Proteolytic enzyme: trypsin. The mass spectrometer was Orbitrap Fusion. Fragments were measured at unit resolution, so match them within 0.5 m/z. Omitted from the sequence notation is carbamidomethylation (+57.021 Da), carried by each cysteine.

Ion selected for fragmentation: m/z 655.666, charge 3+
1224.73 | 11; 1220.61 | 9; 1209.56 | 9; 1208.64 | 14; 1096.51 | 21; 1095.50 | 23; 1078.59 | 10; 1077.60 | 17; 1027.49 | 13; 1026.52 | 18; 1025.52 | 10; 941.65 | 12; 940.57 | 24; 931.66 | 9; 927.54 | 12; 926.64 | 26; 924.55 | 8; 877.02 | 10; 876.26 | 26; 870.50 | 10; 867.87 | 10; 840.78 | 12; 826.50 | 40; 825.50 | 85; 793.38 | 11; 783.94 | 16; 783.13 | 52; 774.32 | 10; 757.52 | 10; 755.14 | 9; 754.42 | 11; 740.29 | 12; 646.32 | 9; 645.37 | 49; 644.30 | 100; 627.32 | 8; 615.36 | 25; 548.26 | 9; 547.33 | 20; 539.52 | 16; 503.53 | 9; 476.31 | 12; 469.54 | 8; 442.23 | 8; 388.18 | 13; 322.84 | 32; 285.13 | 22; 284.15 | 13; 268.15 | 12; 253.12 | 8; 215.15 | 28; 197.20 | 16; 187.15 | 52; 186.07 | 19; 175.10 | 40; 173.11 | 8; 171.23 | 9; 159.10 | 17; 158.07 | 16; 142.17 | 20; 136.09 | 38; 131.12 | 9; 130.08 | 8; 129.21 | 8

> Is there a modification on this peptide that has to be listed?
The answer is no.

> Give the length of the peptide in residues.
The peptide has 20 residues.

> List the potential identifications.
ITADGPGEFHDPLGGLAAAR
Estimated confidence: 99%

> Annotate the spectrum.
175.10 y1, 159.10 y3^2+, 388.18 y4, 615.36 y7, 825.50 y9, 940.57 y10, 1077.60 y11, 539.52 y11^2+, 1224.73 y12, 754.42 y15^2+, 503.53 y15^3+, 783.13 y16^2+, 876.26 y18^2+, 926.64 y19^2+, 215.15 b2, 1025.52 b10, 158.07 y1-17, 197.20 b2-18, 268.15 b3-18, 870.50 b9-18, 187.15 a2, 826.50 y9 13C, 941.65 y10 13C, 1078.59 y11 13C

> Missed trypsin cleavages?
None present.

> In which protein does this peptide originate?
Poly(A) polymerase PcnA (pcnB, I7GBZ5), residues 144 to 163.